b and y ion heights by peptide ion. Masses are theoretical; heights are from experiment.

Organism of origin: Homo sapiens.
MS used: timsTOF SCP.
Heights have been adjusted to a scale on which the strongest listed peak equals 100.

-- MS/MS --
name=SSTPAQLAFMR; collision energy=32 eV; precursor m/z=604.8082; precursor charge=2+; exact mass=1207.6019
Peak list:
306.159 <63> "y2"
453.228 <52> "y3"
524.265 <64> "y4"
572.267 <56> "b6"
637.349 <83> "y5"
756.389 <33> "b8"
765.408 <45> "y6"
836.445 <64> "y7"
933.497 <100> "y8"
1034.545 <13> "y9"

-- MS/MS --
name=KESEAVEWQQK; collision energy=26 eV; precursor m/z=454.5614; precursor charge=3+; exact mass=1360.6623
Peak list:
258.145 <90> "b2"
275.171 <68> "y2"
403.230 <26> "y3"
474.219 <40> "b4"
545.257 <100> "b5"
589.309 <51> "y4"
617.291 <80> "y10++"
644.325 <40> "b6"
718.352 <68> "y5"
773.368 <54> "b7"

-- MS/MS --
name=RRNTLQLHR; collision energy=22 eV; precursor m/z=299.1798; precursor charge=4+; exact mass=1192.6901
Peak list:
214.130 <58> "b3++"
312.178 <100> "y2"
313.210 <42> "b2"
321.196 <81> "b5++"
385.225 <67> "b6++"
425.262 <62> "y3"
427.252 <50> "b3"
441.251 <46> "y7++"
519.302 <94> "y8++"
528.300 <18> "b4"
553.320 <32> "y4"
641.384 <48> "b5"

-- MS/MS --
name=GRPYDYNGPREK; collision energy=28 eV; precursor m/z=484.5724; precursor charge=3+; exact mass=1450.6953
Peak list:
265.158 <10> "y4++"
276.155 <9> "y2"
293.669 <14> "y5++"
295.140 <7> "b5++"
311.183 <7> "b3"
350.690 <11> "y6++"
376.672 <7> "b6++"
432.222 <11> "y7++"
432.257 <10> "y3"
433.693 <9> "b7++"
462.204 <9> "b8++"
474.246 <12> "b4"
489.736 <4> "y8++"
529.309 <24> "y4"
571.267 <7> "y9++"
586.331 <48> "y5"
588.781 <6> "b10++"
589.273 <100> "b5"
619.794 <10> "y10++"
653.302 <15> "b11++"
700.374 <16> "y6"
752.336 <27> "b6"
863.437 <7> "y7"
866.379 <3> "b7"
923.401 <4> "b8"
978.464 <7> "y8"

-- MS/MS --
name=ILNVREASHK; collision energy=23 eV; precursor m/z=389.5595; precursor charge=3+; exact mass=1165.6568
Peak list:
442.241 <8> "y4"
470.752 <43> "y8++"
527.294 <100> "y9++"
727.385 <22> "y6"
796.468 <13> "b7"

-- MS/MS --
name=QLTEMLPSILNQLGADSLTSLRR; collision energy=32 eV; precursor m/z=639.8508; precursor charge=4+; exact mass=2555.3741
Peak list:
175.119 <5> "y1"
316.696 <5> "y5++"
343.198 <55> "b3"
416.754 <55> "y7++"
472.240 <65> "b4"
474.267 <84> "y8++"
509.786 <69> "y9++"
538.296 <66> "y10++"
594.838 <100> "y11++"
603.281 <38> "b5"
658.868 <83> "y12++"
715.889 <51> "y13++"
716.365 <51> "b6"
772.431 <33> "y14++"
900.450 <5> "b8"

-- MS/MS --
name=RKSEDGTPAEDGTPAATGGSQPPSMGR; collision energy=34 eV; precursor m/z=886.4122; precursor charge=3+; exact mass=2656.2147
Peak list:
537.753 <80> "y11++"
547.266 <52> "y5"
593.770 <100> "b11++"
616.305 <59> "b5"
644.318 <52> "y6"
657.317 <94> "y14++"
673.326 <54> "b6"
756.850 <64> "b15++"
772.377 <50> "y7"
792.368 <96> "b16++"
793.865 <87> "y17++"
859.409 <33> "y8"
943.430 <80> "b20++"
1055.985 <57> "b22++"
1074.500 <44> "y11"
1148.028 <45> "b24++"
1344.603 <25> "b13"
1471.696 <32> "y16"

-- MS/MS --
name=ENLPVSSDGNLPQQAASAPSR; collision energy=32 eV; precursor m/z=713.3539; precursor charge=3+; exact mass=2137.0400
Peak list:
244.093 <60> "b2"
357.177 <83> "b3"
430.241 <42> "y4"
506.762 <66> "y10++"
588.310 <69> "y6"
659.347 <75> "y7"
727.362 <100> "b7"
787.406 <60> "y8"
842.916 <23> "y17++"
891.442 <83> "y18++"
899.411 <64> "b9"
915.464 <56> "y9"
1012.517 <36> "y10"
1013.453 <35> "b10"

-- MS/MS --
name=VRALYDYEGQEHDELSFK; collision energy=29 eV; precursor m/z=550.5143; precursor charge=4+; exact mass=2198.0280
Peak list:
256.177 <68> "b2"
294.181 <6> "y2"
327.214 <51> "b3"
359.698 <30> "b6++"
381.213 <82> "y3"
438.217 <70> "y7++"
440.298 <100> "b4"
502.738 <61> "y8++"
566.767 <72> "y9++"
595.278 <64> "y10++"
603.361 <46> "b5"
623.340 <70> "y5"
659.799 <87> "y11++"
718.388 <99> "b6"
738.367 <41> "y6"
741.331 <47> "y12++"
798.844 <87> "y13++"
853.376 <45> "b14++"
875.426 <49> "y7"
881.452 <68> "b7"
953.434 <17> "b16++"
972.437 <39> "y16++"
1004.468 <7> "y8"
1189.548 <50> "y10"

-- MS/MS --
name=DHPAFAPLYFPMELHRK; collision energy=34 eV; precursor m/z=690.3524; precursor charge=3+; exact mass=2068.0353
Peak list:
253.093 <99> "b2"
407.224 <85> "y6++"
421.183 <53> "b4"
455.750 <87> "y7++"
529.284 <68> "y8++"
568.251 <17> "b5"
639.289 <77> "b6"
682.399 <57> "y5"
813.440 <50> "y6"
849.425 <30> "b8"
860.456 <100> "y14++"
908.982 <57> "y15++"
910.493 <67> "y7"
1012.489 <47> "b9"
1057.561 <43> "y8"
1159.557 <36> "b10"

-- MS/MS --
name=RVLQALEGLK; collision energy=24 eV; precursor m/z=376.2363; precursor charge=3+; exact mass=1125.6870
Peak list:
260.197 <66> "y2"
369.261 <88> "b3"
446.261 <79> "y4"
559.345 <32> "y5"
568.357 <66> "b5"
630.382 <100> "y6"